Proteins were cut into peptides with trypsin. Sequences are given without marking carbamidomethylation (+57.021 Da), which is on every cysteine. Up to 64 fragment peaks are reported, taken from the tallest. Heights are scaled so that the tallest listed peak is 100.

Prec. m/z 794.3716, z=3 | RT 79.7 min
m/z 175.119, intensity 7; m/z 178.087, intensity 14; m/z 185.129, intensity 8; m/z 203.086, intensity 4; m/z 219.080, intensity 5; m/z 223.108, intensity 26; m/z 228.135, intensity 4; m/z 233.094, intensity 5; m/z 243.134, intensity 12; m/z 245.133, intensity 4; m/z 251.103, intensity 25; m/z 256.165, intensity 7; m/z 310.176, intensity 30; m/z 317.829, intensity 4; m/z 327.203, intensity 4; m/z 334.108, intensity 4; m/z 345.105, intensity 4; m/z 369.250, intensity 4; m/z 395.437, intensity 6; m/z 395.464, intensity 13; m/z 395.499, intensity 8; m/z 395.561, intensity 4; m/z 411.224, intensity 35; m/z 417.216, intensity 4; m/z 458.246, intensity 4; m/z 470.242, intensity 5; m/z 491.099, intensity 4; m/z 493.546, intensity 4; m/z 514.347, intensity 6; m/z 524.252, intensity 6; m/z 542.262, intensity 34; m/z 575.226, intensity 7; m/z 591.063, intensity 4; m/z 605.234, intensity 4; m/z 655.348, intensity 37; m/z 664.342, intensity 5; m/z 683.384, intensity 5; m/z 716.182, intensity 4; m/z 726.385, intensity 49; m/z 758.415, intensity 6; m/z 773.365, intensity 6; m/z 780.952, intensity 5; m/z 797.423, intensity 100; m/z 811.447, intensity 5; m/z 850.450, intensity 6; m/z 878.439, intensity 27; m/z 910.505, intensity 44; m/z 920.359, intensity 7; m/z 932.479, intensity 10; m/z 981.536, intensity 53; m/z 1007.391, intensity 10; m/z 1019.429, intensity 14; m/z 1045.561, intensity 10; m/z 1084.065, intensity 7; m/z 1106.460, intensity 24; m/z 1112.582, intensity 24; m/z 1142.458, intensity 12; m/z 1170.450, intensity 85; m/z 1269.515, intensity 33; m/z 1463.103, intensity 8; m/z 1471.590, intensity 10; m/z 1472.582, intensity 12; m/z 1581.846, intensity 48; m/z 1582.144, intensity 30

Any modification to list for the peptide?
No, none to report.

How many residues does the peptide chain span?
Residues: 20.

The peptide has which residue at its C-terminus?
K, lysine.

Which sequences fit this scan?
YSMDVCREEVMALAALMTYK 0.99

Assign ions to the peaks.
{"185.129": "internal AL", "203.086": "internal MA", "219.080": "internal SM", "223.108": "a(2)", "233.094": "b(2)-H2O", "245.133": "internal LM", "251.103": "b(2)", "256.165": "internal ALA", "310.176": "y(2)", "327.203": "internal ALAA", "334.108": "internal SMD", "369.250": "internal LAAL", "411.224": "y(3)", "417.216": "internal ALMT", "524.252": "y(4)-H2O", "542.262": "y(4)", "575.226": "internal CREE", "655.348": "y(5)", "726.385": "y(6)", "797.423": "y(7)", "910.505": "y(8)", "981.536": "y(9)", "1112.582": "y(10)", "1142.458": "a(9)", "1170.450": "b(9)", "1269.515": "b(10)", "1471.590": "b(12)", "1472.582": "b(12) isotope"}

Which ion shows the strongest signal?
At m/z 797.423: y(7), corresponding to the last 7 residues (AALMTYK), charge 1+.

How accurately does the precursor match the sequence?
We calculate m/z 794.3718, so the error is -0.2 ppm.